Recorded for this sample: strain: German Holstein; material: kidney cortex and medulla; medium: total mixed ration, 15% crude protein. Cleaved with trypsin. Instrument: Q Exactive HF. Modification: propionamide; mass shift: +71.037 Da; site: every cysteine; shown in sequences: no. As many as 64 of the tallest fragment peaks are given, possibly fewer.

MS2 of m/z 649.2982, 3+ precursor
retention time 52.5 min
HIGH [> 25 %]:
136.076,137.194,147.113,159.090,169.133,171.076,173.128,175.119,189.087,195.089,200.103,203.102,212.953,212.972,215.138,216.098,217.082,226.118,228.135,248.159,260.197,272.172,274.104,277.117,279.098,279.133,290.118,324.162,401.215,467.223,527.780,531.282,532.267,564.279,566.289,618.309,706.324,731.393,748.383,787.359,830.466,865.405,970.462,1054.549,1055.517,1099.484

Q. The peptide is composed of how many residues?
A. 16 residues.

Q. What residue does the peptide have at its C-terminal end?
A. Arginine, i.e. R.

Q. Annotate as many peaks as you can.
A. 136.076: imm. Y; 175.119: y1; 189.087: a2; 217.082: b2; 274.104: b3; 401.215: y3; 564.279: y4; 787.359: y12^2; 865.405: y14^2; 970.462: y7

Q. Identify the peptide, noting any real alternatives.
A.
#1 TDGVYDPVEYDKYPER [confident, 99%]

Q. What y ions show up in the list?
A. y1, y3, y4, y7, y12 and y14.

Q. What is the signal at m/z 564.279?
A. m/z 564.279 is assigned as y4, that is, the last 4 residues (YPER), charge 1+.

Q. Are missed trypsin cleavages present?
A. 1 skipped, after K12.